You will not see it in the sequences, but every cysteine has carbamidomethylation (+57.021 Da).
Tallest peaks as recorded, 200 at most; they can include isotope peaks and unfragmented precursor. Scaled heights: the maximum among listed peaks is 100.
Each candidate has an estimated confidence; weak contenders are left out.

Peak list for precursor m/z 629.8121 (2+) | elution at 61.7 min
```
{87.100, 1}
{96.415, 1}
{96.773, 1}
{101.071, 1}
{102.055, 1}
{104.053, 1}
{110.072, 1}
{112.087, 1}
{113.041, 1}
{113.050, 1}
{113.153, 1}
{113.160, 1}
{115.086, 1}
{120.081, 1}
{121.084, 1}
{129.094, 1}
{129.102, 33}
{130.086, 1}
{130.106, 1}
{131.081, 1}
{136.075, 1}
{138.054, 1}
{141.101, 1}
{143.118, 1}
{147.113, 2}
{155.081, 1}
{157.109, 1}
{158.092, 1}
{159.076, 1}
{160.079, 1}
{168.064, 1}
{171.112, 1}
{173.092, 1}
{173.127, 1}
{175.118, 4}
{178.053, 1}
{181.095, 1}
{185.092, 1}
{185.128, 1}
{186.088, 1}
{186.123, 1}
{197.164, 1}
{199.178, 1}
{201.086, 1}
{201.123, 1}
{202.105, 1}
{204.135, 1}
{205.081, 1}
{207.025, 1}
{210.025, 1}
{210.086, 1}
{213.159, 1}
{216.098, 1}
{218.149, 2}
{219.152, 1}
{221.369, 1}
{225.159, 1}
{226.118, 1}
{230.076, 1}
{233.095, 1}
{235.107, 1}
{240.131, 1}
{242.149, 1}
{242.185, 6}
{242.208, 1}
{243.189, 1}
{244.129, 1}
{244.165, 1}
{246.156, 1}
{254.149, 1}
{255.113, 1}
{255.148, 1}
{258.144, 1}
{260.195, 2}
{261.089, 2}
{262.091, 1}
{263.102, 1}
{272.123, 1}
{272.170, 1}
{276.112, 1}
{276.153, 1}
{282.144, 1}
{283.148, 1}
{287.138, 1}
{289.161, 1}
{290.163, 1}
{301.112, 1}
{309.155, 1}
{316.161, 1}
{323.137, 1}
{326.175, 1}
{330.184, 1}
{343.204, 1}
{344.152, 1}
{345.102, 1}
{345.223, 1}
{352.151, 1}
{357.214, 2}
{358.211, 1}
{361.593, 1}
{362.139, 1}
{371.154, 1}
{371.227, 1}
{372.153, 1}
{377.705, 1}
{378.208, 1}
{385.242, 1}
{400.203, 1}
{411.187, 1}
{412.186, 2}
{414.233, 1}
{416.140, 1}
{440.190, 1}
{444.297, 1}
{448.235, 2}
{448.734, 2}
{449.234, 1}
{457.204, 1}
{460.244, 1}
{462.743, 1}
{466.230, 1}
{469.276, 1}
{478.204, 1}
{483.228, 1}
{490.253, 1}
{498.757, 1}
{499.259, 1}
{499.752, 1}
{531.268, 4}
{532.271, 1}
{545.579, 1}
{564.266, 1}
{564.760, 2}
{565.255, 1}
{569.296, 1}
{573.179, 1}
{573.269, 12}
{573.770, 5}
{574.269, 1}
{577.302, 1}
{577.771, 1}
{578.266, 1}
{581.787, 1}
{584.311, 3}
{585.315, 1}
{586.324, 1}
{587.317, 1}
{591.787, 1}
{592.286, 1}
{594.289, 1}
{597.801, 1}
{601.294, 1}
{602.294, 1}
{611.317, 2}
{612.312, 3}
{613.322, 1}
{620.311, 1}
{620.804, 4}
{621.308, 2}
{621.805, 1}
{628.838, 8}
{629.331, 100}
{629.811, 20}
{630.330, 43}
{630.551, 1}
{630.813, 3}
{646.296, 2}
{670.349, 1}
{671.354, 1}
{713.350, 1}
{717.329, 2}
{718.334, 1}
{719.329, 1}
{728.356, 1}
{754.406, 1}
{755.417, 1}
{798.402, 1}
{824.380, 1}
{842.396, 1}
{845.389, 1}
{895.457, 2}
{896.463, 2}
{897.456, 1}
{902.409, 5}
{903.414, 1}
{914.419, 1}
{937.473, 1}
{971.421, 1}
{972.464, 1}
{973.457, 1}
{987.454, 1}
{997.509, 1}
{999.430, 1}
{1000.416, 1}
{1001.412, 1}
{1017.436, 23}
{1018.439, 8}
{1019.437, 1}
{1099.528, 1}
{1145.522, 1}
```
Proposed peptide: IKN(+0.98)GQADGMAPR
Confidence: 0.99
Lower-ranked matches: none
PTMs: deamidation on N3; Formula: C51H87N17O18S; Theoretical neutral mass: 1257.6136 Da; Observed mass: 1257.610 Da; Residues whose order the peaks leave open: G8-M9
Peak labels:
101.071	imm Q
104.053	imm M
112.087	imm R-NH3
157.109	y1-H2O
158.092	y1-NH3
175.118	y1
186.088	internal-GQ
225.159	b2-NH3
242.185	b2
243.189	b2 isotope
244.129	internal-KN(+0.98)
255.148	y2-NH3
272.170	y2
301.112	internal-N(+0.98)GQ
343.204	y3
357.214	b3
372.153	internal-N(+0.98)GQA
414.233	b4
531.268	y5
532.271	y5 isotope
564.266	y11-H2O++
564.760	y11-NH3++
573.269	y11++
573.770	y11++ isotope
574.269	y11++ 2nd isotope
620.804	precursor-H2O++
621.308	precursor-H2O++ isotope
621.805	precursor-H2O++ 2nd isotope
629.811	precursor++
646.296	y6
717.329	y7
718.334	y7 isotope
728.356	b7
845.389	y8
902.409	y9
903.414	y9 isotope
987.454	b10
999.430	y10-H2O
1000.416	y10-NH3
1001.412	y10-NH3 isotope
1017.436	y10
1018.439	y10 isotope
1019.437	y10 2nd isotope
1145.522	y11

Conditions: For digestion, trypsin was used. Spectra were recorded on Q Exactive using HCD fragmentation.